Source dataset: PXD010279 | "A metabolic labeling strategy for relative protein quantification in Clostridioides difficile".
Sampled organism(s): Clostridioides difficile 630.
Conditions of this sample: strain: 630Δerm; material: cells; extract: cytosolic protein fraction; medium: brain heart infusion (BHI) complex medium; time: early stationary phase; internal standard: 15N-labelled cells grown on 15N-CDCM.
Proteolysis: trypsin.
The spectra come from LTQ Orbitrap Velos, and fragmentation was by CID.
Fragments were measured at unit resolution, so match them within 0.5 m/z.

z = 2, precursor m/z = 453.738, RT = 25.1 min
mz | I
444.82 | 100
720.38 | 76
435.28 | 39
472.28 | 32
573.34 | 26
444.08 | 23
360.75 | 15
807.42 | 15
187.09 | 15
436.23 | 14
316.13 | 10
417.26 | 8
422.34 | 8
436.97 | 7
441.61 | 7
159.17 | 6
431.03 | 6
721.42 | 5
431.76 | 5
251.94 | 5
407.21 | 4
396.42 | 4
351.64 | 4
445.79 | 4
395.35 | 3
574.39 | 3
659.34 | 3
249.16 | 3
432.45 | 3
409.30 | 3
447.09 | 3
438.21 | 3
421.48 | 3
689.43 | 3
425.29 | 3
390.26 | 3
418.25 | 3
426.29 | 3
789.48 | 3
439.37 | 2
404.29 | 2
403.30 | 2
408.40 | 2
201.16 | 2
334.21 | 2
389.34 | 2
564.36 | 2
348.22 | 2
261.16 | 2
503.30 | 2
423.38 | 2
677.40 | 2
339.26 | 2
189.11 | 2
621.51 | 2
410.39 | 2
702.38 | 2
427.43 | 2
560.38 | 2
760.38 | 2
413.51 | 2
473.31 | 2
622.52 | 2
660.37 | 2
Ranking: {"VSFTPNNK": "near certain"}
PTMs: none | Backbone bonds with an ion: 6 of 7 | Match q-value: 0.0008 | Organism: Clostridioides difficile
Peak labels: a(2) at 159.17; b(2) at 187.09; y(2) at 261.16; b(3)-H2O at 316.13; b(3) at 334.21; y(6)²⁺ at 360.75; a(4) at 407.21; b(4)-H2O at 417.26; b(4)-H2O M+1 at 418.25; b(4) at 435.28; b(4) M+1 at 436.23; prec-H2O²⁺ at 444.82; y(4) at 472.28; y(4) M+1 at 473.31; y(5) at 573.34; y(5) M+1 at 574.39; y(6)-H2O at 702.38; y(6) at 720.38; y(6) M+1 at 721.42; b(7) at 760.38; y(7)-H2O at 789.48; y(7) at 807.42